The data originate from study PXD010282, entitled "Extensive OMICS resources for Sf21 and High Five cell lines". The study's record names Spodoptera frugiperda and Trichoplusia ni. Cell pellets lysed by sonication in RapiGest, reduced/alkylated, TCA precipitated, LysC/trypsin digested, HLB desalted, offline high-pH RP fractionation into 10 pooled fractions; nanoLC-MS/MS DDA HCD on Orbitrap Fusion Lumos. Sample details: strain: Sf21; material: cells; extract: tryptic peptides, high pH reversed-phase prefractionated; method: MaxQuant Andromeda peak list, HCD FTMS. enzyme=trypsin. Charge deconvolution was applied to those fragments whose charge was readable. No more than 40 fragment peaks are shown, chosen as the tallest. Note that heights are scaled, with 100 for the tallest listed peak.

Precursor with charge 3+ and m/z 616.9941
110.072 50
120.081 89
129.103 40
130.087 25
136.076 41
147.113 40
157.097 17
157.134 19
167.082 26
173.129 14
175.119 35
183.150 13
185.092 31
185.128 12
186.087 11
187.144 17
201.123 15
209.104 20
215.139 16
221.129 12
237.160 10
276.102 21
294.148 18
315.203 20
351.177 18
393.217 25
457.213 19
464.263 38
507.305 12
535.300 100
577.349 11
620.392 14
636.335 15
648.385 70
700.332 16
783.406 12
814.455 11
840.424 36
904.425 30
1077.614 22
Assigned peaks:
y1 +K: 147.113
y2 +M(ox): 294.148
y3 +Y: 457.213
y6 +GSV: 700.332
y8 +GF: 904.425
b2 +HA: 209.104
b4 +AA: 351.177
b5 +L: 464.263
b6 +A: 535.300
b7 +L: 648.385
y1-H2O: 129.103
y1-NH3: 130.087
y3-CH4SO: 393.217
y6-CH4SO: 636.335
y7-CH4SO: 783.406
y8-CH4SO: 840.424
b9-H2O: 814.455
a6: 507.305
a7: 620.392
internal-PS-CO: 157.097
internal-AL-CO: 157.134
internal-PS-H2O: 167.082
internal-SI-CO: 173.129
internal-PS: 185.092
internal-AL: 185.128
internal-SI: 201.123
imm. H: 110.072
imm. F: 120.081
imm. Y: 136.076
Possible peptides:
  HAAALALPSIGFGSVYM(ox)K, 99%
Chemical formula: C85H133N21O23S
Precursor error: +0.0 ppm
From protein: LOW QUALITY PROTEIN: regulatory-associated protein of mTOR (LOC118264499, A0A9R0F4Z6)
Protein positions: 730-747
Neutral mass: 1847.960 Da